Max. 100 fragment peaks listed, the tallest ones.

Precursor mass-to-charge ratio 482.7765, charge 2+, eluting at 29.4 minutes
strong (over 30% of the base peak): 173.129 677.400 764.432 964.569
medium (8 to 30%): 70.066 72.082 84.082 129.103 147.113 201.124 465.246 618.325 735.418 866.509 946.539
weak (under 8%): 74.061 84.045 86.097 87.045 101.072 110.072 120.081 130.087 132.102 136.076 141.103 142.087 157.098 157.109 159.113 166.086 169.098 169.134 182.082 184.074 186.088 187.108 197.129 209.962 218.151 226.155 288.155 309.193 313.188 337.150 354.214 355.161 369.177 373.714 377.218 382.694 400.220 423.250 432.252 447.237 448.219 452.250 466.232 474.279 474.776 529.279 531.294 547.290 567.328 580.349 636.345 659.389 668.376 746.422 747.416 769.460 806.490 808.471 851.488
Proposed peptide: TVSPKSFAK
How sure: near certain
Other possibilities: none close
Molecular formula: C44H73N11O13; Mass error: -0.5 ppm; Organism: Homo sapiens; Neutral mass: 963.538 Da; Stretches of unproven order: S6-F7
Identified fragments: 147.113: y1 | 218.151: y2 | 452.250: y4 | 580.349: y5 | 677.400: y6 | 764.432: y7 | 432.252: y8 2+ | 201.124: b2 | 288.155: b3 | 129.103: y1-H2O | 130.087: y1-NH3 | 659.389: y6-H2O | 746.422: y7-H2O | 373.714: y7-H2O 2+ | 423.250: y8-H2O 2+ | 74.061: a1 | 173.129: a2 | 159.113: internal VS-CO | 169.098: internal VS-H2O | 187.108: internal VS | 226.155: internal PK | 313.188: internal SPK | 400.220: internal SPKS | 531.294: internal PKSFA | 70.066: Imm-P | 72.082: Imm-V | 84.082: Imm-K-NH3 | 120.081: Imm-F

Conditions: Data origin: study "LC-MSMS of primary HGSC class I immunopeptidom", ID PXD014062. The sample originates from Homo sapiens. Sample details: material: ovarian tumor tissue; clinical group: high-grade serous ovarian carcinoma; extract: MHC class I immunoprecipitated peptides (W6/32). Was there a digestion step? No, the peptides were measured without protease treatment. These spectra were measured on Q Exactive HF.